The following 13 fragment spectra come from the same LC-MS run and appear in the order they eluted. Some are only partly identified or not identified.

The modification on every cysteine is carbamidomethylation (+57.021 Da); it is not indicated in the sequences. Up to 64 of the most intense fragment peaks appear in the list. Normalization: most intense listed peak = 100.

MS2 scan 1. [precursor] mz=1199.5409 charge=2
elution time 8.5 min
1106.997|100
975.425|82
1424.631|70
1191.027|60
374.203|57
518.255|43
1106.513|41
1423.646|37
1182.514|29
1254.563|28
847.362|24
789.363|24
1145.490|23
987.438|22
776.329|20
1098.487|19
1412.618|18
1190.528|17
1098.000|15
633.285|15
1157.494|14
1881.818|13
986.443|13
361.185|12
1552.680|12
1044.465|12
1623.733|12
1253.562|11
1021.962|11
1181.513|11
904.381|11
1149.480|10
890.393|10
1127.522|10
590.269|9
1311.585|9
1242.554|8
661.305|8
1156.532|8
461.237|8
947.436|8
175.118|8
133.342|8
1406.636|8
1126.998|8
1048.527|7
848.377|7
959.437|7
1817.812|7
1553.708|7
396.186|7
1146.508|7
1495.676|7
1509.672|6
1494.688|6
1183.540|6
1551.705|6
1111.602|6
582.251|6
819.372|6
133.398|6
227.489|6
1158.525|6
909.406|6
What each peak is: 374.203 [y4], 396.186 [int(P[+15.9949]GPQ)], 461.237 [y5], 518.255 [y6], 582.251 [b6], 590.269 [int(P[+15.9949]GPQGH)], 776.329 [b8], 819.372 [a9], 847.362 [b9], 904.381 [b10], 947.436 [a11], 975.425 [b11], 986.443 [y11], 1098.000 [y25-NH3 2+], 1106.513 [y25 2+], 1145.490 [b13], 1156.532 [y13], 1190.528 [prec-H2O 2+], 1191.027 [prec-NH3 2+], 1242.554 [b14], 1253.562 [y14], 1406.636 [y16-NH3], 1412.618 [b16], 1423.646 [y16], 1494.688 [y17], 1509.672 [b17], 1551.705 [y18]
Best match: GEP[+15.9949]GPQGHAGAP[+15.9949]GPP[+15.9949]GPP[+15.9949]GSNGSP[+15.9949]GGK
Estimated confidence: 0.65
Other candidates: -

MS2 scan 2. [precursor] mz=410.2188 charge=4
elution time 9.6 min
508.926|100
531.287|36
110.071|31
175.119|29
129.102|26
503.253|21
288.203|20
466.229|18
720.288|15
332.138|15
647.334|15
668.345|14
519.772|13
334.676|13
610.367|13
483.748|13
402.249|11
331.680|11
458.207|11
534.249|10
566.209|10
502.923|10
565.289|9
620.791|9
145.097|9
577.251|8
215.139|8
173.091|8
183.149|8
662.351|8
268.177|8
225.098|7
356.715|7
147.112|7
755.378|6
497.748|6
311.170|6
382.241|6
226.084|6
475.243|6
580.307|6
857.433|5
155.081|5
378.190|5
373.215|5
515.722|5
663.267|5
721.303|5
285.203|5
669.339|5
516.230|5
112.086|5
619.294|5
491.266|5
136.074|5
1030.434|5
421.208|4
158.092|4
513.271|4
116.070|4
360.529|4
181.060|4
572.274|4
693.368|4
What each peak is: 110.071 [imm(H)], 112.086 [imm(R-NH3)], 158.092 [y1-NH3], 175.119 [y1], 225.098 [int(SH)], 285.203 [int(KR)], 288.203 [y2], 334.676 [y5 2+], 378.190 [y6 2+], 458.207 [y7 2+], 466.229 [y11 3+], 508.926 [y12 3+], 515.722 [y8 2+], 531.287 [y4], 620.791 [y10 2+], 668.345 [y5], 755.378 [y6], 1030.434 [y8]
Best match: IKRPIDCSHQN[+0.9840]LR
Estimated confidence: 0.55
Other candidates: IKRPIDCSHQ[+0.9840]NLR - 0.45

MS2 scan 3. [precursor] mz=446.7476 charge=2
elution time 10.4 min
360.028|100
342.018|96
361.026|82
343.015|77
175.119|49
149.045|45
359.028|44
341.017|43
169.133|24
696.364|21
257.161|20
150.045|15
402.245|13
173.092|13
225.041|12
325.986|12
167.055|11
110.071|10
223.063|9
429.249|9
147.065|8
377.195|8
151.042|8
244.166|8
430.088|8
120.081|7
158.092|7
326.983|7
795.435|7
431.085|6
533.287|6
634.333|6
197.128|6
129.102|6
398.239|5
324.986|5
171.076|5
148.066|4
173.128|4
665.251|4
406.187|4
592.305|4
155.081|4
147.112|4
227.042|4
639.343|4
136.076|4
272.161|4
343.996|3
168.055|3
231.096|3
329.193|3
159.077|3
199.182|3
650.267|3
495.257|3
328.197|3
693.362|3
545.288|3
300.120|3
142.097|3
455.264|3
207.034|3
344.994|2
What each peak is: 129.102 [y1-H2O], 147.112 [y1], 169.133 [a2], 197.128 [b2], 398.239 [y4], 455.264 [y5], 495.257 [b6], 592.305 [b7], 639.343 [y7], 696.364 [y8], 795.435 [y9]
Best match: PVGPSGPPGK
Estimated confidence: 0.85
Other candidates: -
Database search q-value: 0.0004

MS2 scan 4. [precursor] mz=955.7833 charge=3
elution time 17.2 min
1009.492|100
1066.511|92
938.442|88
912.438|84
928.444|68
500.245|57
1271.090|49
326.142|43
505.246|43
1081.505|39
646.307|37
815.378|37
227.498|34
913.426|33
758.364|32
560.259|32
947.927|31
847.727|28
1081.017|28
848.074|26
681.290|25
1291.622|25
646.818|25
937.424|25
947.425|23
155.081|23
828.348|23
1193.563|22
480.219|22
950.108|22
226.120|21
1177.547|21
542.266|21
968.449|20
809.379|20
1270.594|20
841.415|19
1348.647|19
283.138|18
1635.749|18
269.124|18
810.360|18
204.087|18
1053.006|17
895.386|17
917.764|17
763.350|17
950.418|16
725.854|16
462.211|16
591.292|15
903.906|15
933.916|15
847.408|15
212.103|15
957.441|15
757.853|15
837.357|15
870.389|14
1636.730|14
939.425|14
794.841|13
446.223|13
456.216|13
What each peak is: 155.081 [int(GP)], 212.103 [b3], 226.120 [int(PQ)], 269.124 [b4], 283.138 [int(GPQ)], 326.142 [b5], 462.211 [b7-H2O], 480.219 [b7], 505.246 [y11 2+], 560.259 [y6], 646.307 [y14 2+], 758.364 [y8], 809.379 [y18-H2O 2+], 815.378 [y9], 912.438 [y10], 913.426 [b12-NH3], 917.764 [y31 3+], 950.108 [prec-NH3 3+], 968.449 [y21 2+], 1009.492 [y11], 1066.511 [y12], 1081.017 [y24 2+], 1177.547 [y13-NH3], 1193.563 [y26 2+], 1270.594 [y28 2+], 1271.090 [y28 2+ 13C], 1291.622 [y14], 1348.647 [y15], 1635.749 [y18]
Best match: GGPGGPGPQGPAGKN[+0.9840]GETGPQGPPGPTGPSGDK
Estimated confidence: 0.80
Other candidates: -

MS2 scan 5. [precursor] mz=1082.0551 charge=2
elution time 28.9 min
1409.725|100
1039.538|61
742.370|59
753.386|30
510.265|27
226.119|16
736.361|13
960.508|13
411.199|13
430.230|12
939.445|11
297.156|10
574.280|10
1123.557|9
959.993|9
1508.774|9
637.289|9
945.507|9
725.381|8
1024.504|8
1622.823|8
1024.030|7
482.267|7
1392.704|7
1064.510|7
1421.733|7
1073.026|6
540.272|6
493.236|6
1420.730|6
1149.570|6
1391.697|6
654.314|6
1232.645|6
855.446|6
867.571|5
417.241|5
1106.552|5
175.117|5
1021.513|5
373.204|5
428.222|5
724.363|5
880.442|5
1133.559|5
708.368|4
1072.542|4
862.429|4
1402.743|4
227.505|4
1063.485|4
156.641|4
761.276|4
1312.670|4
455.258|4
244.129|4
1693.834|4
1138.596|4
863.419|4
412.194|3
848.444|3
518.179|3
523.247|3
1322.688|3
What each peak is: 226.119 [b2-H2O], 244.129 [b2], 297.156 [int(PQA)], 373.204 [y3], 411.199 [int(PQAN)], 430.230 [y4], 510.265 [int(PQANV)], 523.247 [b5-NH3], 540.272 [b5], 574.280 [y6], 637.289 [b6-NH3], 654.314 [b6], 724.363 [y8-H2O], 736.361 [b7-NH3], 742.370 [y8], 753.386 [b7], 855.446 [y9], 959.993 [y20 2+], 1021.513 [y11-H2O], 1024.030 [y21 2+], 1024.504 [b10], 1039.538 [y11], 1072.542 [prec-H2O 2+], 1073.026 [prec-NH3 2+], 1106.552 [b11-NH3], 1123.557 [b11], 1138.596 [y12], 1312.670 [y14], 1391.697 [y15-H2O], 1392.704 [y15-NH3], 1402.743 [b14-H2O], 1409.725 [y15], 1420.730 [b14], 1421.733 [b14 13C], 1508.774 [y16], 1622.823 [y17], 1693.834 [y18]
Best match: DKPQANVPSSVPSLPAGSGPEK via the M+1 peak
Estimated confidence: 0.99
Other candidates: -
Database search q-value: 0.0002

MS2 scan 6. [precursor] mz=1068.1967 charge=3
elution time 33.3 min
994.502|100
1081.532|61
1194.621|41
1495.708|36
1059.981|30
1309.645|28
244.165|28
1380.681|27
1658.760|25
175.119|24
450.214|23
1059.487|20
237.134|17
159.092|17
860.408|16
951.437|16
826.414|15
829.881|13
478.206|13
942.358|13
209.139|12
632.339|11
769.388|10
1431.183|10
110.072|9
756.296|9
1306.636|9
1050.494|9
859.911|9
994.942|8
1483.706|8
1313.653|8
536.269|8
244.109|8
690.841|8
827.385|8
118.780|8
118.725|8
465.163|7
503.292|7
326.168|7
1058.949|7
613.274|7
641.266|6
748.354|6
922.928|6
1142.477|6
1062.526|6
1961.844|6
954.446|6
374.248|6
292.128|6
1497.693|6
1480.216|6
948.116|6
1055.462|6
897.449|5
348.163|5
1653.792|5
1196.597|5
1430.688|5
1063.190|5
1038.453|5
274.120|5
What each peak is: none
Best match: none found

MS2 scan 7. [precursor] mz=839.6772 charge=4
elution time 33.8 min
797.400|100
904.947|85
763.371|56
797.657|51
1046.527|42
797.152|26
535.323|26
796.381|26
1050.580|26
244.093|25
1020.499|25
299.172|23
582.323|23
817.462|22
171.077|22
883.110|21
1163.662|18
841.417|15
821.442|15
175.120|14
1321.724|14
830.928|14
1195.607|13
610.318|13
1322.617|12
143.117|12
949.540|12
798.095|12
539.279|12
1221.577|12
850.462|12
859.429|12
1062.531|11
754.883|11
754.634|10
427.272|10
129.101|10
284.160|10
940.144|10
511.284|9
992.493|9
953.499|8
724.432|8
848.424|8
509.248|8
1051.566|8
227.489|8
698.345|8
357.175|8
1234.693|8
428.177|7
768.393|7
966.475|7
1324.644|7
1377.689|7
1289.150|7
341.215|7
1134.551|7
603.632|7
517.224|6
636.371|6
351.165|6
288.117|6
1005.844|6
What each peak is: 143.117 [a2], 171.077 [int(P[+15.9949]G)], 175.120 [y1], 284.160 [b3], 299.172 [int(P[+15.9949]GK)], 357.175 [int(VGEA)], 509.248 [y16 3+], 511.284 [a6], 539.279 [b6], 582.323 [int(P[+15.9949]GKP[+15.9949]GI)], 603.632 [y19 3+], 698.345 [y15-NH3 2+], 763.371 [y16 2+], 797.152 [y34 4+], 797.400 [y25 3+], 830.928 [b18 2+], 848.424 [y18 2+], 859.429 [b19 2+], 883.110 [y28 3+], 904.947 [y19 2+], 966.475 [b11], 992.493 [b22-NH3 2+], 1005.844 [y32 3+], 1046.527 [y22 2+], 1062.531 [y34 3+], 1195.607 [y25 2+], 1377.689 [b15]
Best match: GLP[+15.9949]GPTGLAGEP[+15.9949]GKP[+15.9949]GIP[+15.9949]GLP[+15.9949]GPAGSVGEAGRP[+15.9949]GER
Estimated confidence: 0.35
Other candidates: -

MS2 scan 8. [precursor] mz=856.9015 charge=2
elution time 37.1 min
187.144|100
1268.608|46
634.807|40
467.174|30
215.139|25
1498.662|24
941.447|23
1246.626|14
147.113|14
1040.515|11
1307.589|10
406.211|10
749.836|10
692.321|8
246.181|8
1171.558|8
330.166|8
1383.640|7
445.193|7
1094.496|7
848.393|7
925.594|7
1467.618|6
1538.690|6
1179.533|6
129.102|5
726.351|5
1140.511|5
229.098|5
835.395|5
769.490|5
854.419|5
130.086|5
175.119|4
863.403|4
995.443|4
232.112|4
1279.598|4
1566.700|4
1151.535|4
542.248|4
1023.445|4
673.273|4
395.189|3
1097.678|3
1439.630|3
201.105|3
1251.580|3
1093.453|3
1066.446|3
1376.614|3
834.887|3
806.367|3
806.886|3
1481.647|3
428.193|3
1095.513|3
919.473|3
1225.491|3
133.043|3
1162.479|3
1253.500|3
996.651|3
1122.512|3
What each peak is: none
Best match: unknown

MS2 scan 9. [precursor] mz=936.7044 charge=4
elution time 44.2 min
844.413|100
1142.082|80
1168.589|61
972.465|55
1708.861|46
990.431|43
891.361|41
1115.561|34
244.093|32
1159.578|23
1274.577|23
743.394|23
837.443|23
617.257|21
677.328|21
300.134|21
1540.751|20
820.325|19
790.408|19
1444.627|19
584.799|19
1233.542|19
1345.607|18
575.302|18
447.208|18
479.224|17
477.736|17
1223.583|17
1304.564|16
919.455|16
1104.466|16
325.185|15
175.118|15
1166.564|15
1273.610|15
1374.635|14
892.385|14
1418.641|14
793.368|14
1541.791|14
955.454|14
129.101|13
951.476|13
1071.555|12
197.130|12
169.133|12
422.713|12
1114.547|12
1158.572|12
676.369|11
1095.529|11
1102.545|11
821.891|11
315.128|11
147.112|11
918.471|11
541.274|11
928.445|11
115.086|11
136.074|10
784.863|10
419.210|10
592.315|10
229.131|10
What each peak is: 136.074 [imm(Y)], 169.133 [int(PV-CO)], 175.118 [y1], 197.130 [int(PV)], 244.093 [int(NE)], 300.134 [int(PMA)], 315.128 [int(NEA)], 325.185 [int(QPV)], 422.713 [y7 2+], 447.208 [int(PMAF)], 477.736 [y8-H2O 2+], 541.274 [int(PAPFQ)], 575.302 [int(PMAFK)], 584.799 [y10 2+], 617.257 [b11 2+], 820.325 [b7], 837.443 [y22 3+], 844.413 [y7], 891.361 [b8], 918.471 [y24 3+], 951.476 [y25 3+], 955.454 [y8-NH3], 972.465 [y8], 990.431 [b9], 1071.555 [y9], 1104.466 [b10], 1114.547 [b30 3+], 1142.082 [y20 2+], 1168.589 [y10], 1233.542 [b11], 1304.564 [b12], 1540.751 [y13], 1708.861 [y15]
Best match: YSHTMAEAVNEARPMAFKPAPFQPVQPEESQVR via the M+1 peak
Estimated confidence: 0.85
Other candidates: -
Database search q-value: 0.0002

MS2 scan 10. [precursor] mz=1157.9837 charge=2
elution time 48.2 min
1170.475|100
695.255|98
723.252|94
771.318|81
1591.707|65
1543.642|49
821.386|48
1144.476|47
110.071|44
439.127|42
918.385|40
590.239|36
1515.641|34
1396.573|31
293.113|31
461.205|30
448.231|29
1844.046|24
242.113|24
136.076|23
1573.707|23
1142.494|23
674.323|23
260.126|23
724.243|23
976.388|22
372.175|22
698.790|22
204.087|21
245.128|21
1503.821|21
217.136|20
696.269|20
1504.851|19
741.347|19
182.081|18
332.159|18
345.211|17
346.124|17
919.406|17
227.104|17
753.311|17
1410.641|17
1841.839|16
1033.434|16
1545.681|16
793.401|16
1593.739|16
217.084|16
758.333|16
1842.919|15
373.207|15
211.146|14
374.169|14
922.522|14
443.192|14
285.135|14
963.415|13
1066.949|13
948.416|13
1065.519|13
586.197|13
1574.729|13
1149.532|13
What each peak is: 110.071 [imm(H)], 136.076 [imm(Y)], 182.081 [y1], 217.136 [int(FP-CO)], 227.104 [int(PE)], 245.128 [int(FP)], 285.135 [int(FH)], 293.113 [y2-H2O], 332.159 [int(PFS)], 346.124 [int(SEE)], 374.169 [int(PEF)], 439.127 [b3], 448.231 [int(PGVGH)], 461.205 [int(PFSE)], 586.197 [b4], 695.255 [a5], 698.790 [b12 2+], 723.252 [b5], 753.311 [y6-H2O], 771.318 [y6], 918.385 [y7], 976.388 [b8], 1066.949 [b18 2+], 1144.476 [y9], 1170.475 [b10], 1396.573 [b12], 1515.641 [a13], 1543.642 [b13], 1573.707 [y14-H2O], 1591.707 [y14]
Best match: YCDFHPGVGHPEFPFSEEY via the M+1 peak
Estimated confidence: 0.99
Other candidates: -
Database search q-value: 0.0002

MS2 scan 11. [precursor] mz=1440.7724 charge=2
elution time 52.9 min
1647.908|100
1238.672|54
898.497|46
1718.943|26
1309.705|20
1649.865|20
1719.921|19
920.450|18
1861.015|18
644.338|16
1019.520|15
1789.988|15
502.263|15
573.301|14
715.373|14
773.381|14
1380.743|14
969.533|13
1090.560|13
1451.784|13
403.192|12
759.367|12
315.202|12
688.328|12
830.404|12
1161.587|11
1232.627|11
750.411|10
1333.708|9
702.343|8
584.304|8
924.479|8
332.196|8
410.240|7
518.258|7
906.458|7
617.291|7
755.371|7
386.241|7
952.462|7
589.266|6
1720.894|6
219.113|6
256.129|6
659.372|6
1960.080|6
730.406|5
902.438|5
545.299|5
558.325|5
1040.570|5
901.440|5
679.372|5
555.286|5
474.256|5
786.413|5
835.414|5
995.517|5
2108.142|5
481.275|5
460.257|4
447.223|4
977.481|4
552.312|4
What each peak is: 219.113 [b2], 256.129 [int(PSA)], 315.202 [y3], 332.196 [b3], 386.241 [y4], 410.240 [int(PVAAA)], 447.223 [int(FLAD)], 502.263 [int(PSAFV)], 518.258 [b5], 558.325 [y6], 573.301 [int(PSAFVA)], 659.372 [y7], 702.343 [b7], 730.406 [y8], 755.371 [b8-H2O], 773.381 [b8], 898.497 [y10], 902.438 [b9-H2O], 920.450 [b9], 969.533 [y11], 1019.520 [b10], 1040.570 [y12], 1090.560 [b11], 1161.587 [b12], 1232.627 [b13], 1238.672 [y14], 1309.705 [y15], 1380.743 [y16], 1451.784 [y17], 1647.908 [y19], 1718.943 [y20], 1720.894 [b19-H2O], 1789.988 [y21], 1861.015 [y22], 1960.080 [y23]
Best match: AFLADPSAFVAAAPVAAAPTAAPAATTAAPAK via the M+1 peak
Estimated confidence: 0.99
Other candidates: -
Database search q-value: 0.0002

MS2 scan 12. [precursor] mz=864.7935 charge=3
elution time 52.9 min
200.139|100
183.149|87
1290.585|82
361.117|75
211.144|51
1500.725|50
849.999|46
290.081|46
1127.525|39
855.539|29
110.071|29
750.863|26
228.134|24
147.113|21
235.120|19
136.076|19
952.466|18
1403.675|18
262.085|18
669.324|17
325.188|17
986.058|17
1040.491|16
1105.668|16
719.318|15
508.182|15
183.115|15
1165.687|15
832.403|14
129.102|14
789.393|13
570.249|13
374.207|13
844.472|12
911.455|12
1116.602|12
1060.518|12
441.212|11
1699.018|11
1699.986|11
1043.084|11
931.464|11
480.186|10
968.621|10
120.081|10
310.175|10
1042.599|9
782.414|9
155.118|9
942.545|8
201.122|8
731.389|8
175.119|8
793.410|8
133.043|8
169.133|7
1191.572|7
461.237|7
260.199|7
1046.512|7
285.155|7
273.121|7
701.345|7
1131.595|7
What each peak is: 110.071 [imm(H)], 120.081 [imm(F)], 129.102 [y1-H2O], 133.043 [a1], 147.113 [y1], 262.085 [a2], 273.121 [int(SGQ)], 290.081 [b2], 361.117 [b3], 461.237 [int(EAFL)], 508.182 [b4], 849.999 [y17 2+], 855.539 [y8], 942.545 [y19 2+], 968.621 [y9], 986.058 [y20 2+], 1042.599 [y21 2+], 1105.668 [y10], 1699.018 [y17]
Best match: CEAFLSGQPSGPAALHLPVVLNSVK via the M+1 peak
Estimated confidence: 0.90
Other candidates: -
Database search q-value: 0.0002

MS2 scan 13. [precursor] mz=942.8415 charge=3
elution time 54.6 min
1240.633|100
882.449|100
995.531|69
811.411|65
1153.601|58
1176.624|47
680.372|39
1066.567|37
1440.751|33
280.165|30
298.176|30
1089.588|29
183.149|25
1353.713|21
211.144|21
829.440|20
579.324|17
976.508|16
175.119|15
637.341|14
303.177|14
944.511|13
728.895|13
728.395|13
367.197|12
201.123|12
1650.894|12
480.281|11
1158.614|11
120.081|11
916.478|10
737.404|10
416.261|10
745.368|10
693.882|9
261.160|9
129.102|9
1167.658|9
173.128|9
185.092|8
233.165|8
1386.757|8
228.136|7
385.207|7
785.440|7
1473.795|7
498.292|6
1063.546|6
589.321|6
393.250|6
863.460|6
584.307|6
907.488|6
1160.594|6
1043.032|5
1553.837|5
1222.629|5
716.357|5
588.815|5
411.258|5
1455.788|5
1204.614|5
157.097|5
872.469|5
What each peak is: 120.081 [imm(F)], 157.097 [int(SP-CO)], 173.128 [int(LS-CO)], 175.119 [y1], 183.149 [int(PL-CO)], 185.092 [int(SP)], 201.123 [int(LS)], 211.144 [int(PL)], 228.136 [b4-H2O 2+], 233.165 [int(IF-CO)], 261.160 [int(IF)], 280.165 [int(LSP-H2O)], 298.176 [int(LSP)], 303.177 [y3], 385.207 [int(SPLS)], 411.258 [int(LSPL)], 416.261 [y4], 498.292 [int(PLSIS)], 579.324 [y5], 584.307 [b5-H2O], 588.815 [b10 2+], 589.321 [b10 2+ 13C], 637.341 [b11 2+], 680.372 [y6], 693.882 [b12 2+], 716.357 [b6], 728.395 [b13-H2O 2+], 728.895 [b13-H2O 2+ 13C], 737.404 [b13 2+], 811.411 [y7], 829.440 [b7], 882.449 [y8], 907.488 [b17-H2O 2+], 976.508 [b8], 995.531 [y9], 1066.567 [y10], 1089.588 [b9], 1153.601 [y11], 1158.614 [b10-H2O], 1176.624 [b10], 1222.629 [y12-H2O], 1240.633 [y12], 1353.713 [y13], 1386.757 [b12], 1440.751 [y14], 1455.788 [b13-H2O], 1473.795 [b13], 1553.837 [y15], 1650.894 [y16]
Best match: KSEKENIFLSPLSISSALAMTYLGAR
Estimated confidence: 0.75
Other candidates: -

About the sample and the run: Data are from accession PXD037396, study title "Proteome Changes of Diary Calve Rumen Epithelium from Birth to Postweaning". Sample: Bos taurus. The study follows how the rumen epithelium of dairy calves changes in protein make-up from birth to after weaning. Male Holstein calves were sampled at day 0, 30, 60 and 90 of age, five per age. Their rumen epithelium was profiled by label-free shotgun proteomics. Rumen epithelium ground in liquid nitrogen, lysed in urea buffer, reduced, alkylated, acetone precipitated, trypsin digested and C18 desalted. Label-free nanoLC-MS/MS on a C18 column with a Q Exactive HF, data-dependent top-40 HCD. Peptides were produced with trypsin as the protease. Instrument: Q Exactive HF (fragmentation by HCD).